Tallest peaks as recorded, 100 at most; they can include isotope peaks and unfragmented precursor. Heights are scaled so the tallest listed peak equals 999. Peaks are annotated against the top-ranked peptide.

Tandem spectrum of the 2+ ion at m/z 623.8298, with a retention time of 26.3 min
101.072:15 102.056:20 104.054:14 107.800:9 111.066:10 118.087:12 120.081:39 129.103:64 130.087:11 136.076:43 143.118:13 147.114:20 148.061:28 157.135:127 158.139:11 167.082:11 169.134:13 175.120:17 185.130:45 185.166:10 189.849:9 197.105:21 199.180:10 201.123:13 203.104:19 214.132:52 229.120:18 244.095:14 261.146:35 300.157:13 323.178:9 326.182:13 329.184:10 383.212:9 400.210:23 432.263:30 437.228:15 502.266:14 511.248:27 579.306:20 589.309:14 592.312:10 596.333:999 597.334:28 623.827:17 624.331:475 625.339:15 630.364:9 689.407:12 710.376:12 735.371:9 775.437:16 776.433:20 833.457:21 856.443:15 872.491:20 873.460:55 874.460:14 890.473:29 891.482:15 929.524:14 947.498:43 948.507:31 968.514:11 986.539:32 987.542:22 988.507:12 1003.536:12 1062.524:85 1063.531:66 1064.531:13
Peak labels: 147.114 -> y1+ +K, 432.263 -> y3+ +WV, 689.407 -> y6+ +SGL, 776.433 -> y7+ +S, 833.457 -> y8+ +G, 890.473 -> y9+ +G, 947.498 -> y10+ +G, 1062.524 -> y11+ +D, 185.130 -> b2+ +AL, 300.157 -> b3+ +D, 129.103 -> y1-H2O+, 130.087 -> y1-NH3+, 873.460 -> y9-NH3+, 437.228 -> y9-NH3++, 579.306 -> y12-H2O++, 157.135 -> a2+, 623.827 -> p++, 158.139 -> a2+ 13C, 874.460 -> y9-NH3+ 13C, 891.482 -> y9+ 13C, 948.507 -> y10+ 13C, 1063.531 -> y11+ 13C, 1064.531 -> y11+ 13C2
Peptide candidates:
#1 ALDGGGSSGLWVK 99%
Chemical formula: C55H87N15O18 | Calculated monoisotopic mass: 1245.6354 Da | Intensity explained: 25% | Bond coverage: 8 of 12 | Source protein: Copper amine oxidase N-terminal domain-containing protein (SAMN02745219_02176, A0A1M6I0Y8) | Stretches of unproven order: A1-L2, S8-L10, W11-V12

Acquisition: The biological material was derived from Desulfofundulus sp. TPOSR. Conditions of this sample: strain: TPOSR (DSM 110707); genome: GCF_011393055.1; material: cells; treatment: methanol (20 mM) as electron donor; time: mid-exponential phase. The proteins were cleaved with trypsin. Note that the data were acquired on Orbitrap Exploris 480 with HCD fragmentation.